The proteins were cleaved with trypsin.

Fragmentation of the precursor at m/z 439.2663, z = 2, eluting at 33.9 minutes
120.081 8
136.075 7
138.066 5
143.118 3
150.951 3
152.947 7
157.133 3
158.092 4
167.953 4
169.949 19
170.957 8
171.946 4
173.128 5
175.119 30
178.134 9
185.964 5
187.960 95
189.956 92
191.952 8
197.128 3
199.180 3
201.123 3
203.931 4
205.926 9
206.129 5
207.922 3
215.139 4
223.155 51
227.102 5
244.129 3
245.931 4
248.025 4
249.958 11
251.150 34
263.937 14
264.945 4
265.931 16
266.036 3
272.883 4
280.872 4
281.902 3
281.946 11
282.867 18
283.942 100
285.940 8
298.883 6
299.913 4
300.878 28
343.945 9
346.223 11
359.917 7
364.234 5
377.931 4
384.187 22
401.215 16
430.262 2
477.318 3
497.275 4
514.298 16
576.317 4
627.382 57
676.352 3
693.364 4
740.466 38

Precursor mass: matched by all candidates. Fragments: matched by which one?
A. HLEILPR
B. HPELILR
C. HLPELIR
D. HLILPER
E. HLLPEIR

It is D, HLILPER. The counts of b and y ions that match are 4 for A, 2 for B, 4 for C, 8 for D and 6 for E.

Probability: 0.99
Ions assigned: y5 627.382 | a2 223.155 | y6 740.466 | b2 251.150 | y1 175.119 | y3-NH3 384.187 | y3 401.215 | y4 514.298 | b3-H2O 346.223 | b3 364.234 | y4-NH3 497.275 | y1-NH3 158.092 | b4 477.318 | parent-H2O++ 430.262